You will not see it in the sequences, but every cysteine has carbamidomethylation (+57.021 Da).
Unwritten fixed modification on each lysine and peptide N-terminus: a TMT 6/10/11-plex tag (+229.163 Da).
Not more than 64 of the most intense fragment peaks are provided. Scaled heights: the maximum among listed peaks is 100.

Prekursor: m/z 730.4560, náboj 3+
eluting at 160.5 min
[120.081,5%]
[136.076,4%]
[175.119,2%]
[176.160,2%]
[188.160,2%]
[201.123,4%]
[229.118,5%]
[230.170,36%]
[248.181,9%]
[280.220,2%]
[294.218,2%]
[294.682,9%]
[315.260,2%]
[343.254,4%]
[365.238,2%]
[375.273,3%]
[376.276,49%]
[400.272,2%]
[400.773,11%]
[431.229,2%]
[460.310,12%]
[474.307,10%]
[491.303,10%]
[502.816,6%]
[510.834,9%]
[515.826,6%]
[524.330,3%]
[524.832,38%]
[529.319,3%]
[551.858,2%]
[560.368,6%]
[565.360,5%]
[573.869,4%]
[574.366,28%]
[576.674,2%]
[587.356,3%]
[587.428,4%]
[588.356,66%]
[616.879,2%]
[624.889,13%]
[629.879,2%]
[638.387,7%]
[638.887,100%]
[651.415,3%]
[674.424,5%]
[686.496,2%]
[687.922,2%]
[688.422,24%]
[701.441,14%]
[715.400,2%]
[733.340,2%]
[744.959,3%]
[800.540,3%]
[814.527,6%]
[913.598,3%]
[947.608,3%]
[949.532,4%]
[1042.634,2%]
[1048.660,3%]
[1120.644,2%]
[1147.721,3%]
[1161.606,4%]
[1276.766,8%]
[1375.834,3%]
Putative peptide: KVNFTVEVLLPDK - 99%
Modified residues: only the fixed ones
Elemental formula: C94[13C]12H176N19[15N]3O26
Monoisotopic mass: 2188.3440 Da
Protein's organism: Homo sapiens
Neutral mass: 2188.346 Da
Peak annotations: F immonium at 120.081, internal TV at 201.123, internal VE at 229.118, tag ion at 230.170, b1^2 at 294.218, y3^2 at 294.682, y1 at 376.276, b3^2 at 400.773, b4^2 at 474.307, y2 at 491.303, b5-H2O^2 at 515.826, b5^2 at 524.832, b6-H2O^2 at 565.360, b6^2 at 574.366, b1 at 587.428, y3 at 588.356, b7-H2O^2 at 629.879, b7^2 at 638.887, b2 at 686.496, b8^2 at 688.422, y4 at 701.441, b9^2 at 744.959, b3 at 800.540, y5 at 814.527, y6 at 913.598, b4 at 947.608, y7 at 1042.634, b5 at 1048.660, b6 at 1147.721, b7 at 1276.766, b8 at 1375.834

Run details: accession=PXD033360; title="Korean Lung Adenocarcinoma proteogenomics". Sample species: Homo sapiens. Sample conditions: material: lung tissue; clinical group: never-smoker lung adenocarcinoma without EGFR or ALK alteration; extract: tryptic peptides, high-pH reversed-phase fraction, global proteome; fraction: 21. Proteolysis was carried out with trypsin. The mass spectrometer used was Q Exactive, with HCD as the fragmentation method.